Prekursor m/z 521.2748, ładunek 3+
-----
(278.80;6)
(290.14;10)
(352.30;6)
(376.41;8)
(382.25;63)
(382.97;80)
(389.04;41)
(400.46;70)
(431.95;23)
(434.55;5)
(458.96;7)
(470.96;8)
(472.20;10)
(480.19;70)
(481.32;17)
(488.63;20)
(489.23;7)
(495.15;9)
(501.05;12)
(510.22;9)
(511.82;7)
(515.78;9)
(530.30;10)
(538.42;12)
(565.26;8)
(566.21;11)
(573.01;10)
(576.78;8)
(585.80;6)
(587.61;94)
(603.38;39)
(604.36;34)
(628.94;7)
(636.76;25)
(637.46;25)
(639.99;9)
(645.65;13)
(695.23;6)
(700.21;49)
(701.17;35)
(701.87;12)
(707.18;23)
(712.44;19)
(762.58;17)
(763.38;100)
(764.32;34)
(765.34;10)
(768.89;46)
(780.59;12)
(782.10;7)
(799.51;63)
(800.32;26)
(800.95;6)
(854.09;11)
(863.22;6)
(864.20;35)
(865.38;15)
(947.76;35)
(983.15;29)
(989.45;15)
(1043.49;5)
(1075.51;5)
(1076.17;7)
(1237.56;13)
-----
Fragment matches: 763.38 y(6) | 587.61 b(8)^2+ | 400.46 b(5)^2+ | 480.19 b(6)^2+ | 382.25 y(6)^2+ | 799.51 b(5) | 700.21 b(4) | 389.04 y(3) | 603.38 y(5) | 764.32 y(6) isotope | 800.32 b(5) isotope | 636.76 b(9)^2+ | 431.95 y(7)^2+ | 488.63 y(8)^2+ | 472.20 b(2) | 290.14 y(2)
Proposed sequence: (+229.16)-LEDLVC(+57.02)DVVDR, 99%
Modifications: a TMT 6/10/11-plex tag on the N-terminus and carbamidomethylation on C6
Chemical formula: C63[13C]4H113N16[15N]O23S
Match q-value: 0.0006
Protein: Asparagine--tRNA ligase, cytoplasmic (NARS1, O43776)
Precursor neutral mass: 1560.803 Da
Order taken from the database: L1-E2, D7-V8, D10-R11

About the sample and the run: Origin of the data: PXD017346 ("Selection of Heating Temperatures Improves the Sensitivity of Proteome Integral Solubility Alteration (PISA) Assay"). The biological source of the sample is Homo sapiens. Experimental condition: material: cell line lysate. Protease: trypsin. MS instrument: Orbitrap Fusion | fragmentation: CID. Expect fragment mass errors of up to 0.5 m/z.